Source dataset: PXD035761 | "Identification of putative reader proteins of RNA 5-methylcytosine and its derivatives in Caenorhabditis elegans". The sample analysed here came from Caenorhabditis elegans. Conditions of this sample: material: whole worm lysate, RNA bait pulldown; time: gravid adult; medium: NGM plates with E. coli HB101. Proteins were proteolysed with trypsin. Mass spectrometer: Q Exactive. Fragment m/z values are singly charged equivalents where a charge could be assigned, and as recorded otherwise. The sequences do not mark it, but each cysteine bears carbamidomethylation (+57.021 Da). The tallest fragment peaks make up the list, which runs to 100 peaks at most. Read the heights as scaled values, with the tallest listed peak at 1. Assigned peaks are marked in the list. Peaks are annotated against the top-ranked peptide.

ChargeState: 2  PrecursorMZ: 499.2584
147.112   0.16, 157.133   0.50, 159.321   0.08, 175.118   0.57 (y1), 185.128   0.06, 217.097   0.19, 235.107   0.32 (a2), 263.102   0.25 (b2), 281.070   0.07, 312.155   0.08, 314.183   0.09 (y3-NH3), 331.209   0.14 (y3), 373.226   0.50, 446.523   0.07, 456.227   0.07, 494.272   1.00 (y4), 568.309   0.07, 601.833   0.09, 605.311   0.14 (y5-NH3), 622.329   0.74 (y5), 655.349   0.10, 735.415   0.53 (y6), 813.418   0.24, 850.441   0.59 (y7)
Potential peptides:
1) FDIQYGVR: 0.99
Formula: C46H68N12O13
Theoretical neutral mass: 996.5029 Da
Error: -0.6 ppm
Intensity explained: 66%
Bonds covered: 6 of 7
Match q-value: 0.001
Protein: Nucleolar protein 14 (nol-14, Q9N3Q9)
Location: 485-492
Residues the ladder does not order: G6-V7